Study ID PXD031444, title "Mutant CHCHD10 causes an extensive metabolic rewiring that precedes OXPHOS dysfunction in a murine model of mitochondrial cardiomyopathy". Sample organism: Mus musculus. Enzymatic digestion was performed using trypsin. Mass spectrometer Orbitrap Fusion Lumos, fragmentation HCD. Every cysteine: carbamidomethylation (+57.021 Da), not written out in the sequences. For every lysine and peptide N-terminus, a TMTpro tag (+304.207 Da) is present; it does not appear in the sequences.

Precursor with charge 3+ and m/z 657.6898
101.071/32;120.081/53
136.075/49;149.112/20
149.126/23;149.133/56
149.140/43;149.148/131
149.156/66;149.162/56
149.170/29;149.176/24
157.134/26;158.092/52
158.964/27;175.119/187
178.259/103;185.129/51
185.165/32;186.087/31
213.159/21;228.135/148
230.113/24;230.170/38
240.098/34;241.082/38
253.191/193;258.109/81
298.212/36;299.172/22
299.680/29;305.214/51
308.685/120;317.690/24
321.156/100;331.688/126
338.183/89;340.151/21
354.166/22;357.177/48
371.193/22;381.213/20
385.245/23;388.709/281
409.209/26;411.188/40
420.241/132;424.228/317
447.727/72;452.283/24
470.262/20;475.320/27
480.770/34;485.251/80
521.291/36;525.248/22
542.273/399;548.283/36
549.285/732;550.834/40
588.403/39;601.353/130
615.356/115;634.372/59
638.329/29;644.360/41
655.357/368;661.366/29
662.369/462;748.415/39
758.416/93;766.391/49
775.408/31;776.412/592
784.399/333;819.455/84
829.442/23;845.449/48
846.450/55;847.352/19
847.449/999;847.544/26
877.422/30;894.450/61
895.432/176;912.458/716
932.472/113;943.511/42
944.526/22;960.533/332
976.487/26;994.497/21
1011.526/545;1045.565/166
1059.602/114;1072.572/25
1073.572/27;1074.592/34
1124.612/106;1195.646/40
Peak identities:
175.12: y1
338.18: y2
485.25: y3
542.27: y4
655.36: y5
784.40: y6
912.46: y7
1011.53: y8
1124.61: y9
1195.65: y10
420.24: b1
549.29: b2
662.37: b3
776.41: b4
847.45: b5
960.53: b6
1059.60: b7
158.09: y1-NH3
321.16: y2-NH3
525.25: y4-NH3
638.33: y5-NH3
766.39: y6-H2O
894.45: y7-H2O
895.43: y7-NH3
447.73: y7-H2O++
994.50: y8-NH3
644.36: b3-H2O
829.44: b5-H2O
943.51: b6-NH3
521.29: a2
634.37: a3
748.42: a4
819.46: a5
157.13: AL-CO internal
185.13: AL internal
185.17: LV-CO internal
186.09: NA internal
213.16: LV internal
228.14: IN internal
230.11: QE-CO internal
240.10: QE-H2O internal
258.11: QE internal
299.17: INA internal
357.18: EIN internal
371.19: QEL internal
470.26: LVQE internal
101.07: Imm-Q
120.08: Imm-F
136.08: Imm-Y
305.21: tag ion
Likeliest peptide: DEINALVQELGFYR
Certainty: confident
Modified residues: only the fixed ones
Error: +2.1 ppm
Matched intensity: 72%
Backbone bonds with an ion: 13 of 13
Protein: Selenoprotein M (Selenom, Q8VHC3)
Protein's organism: Mus musculus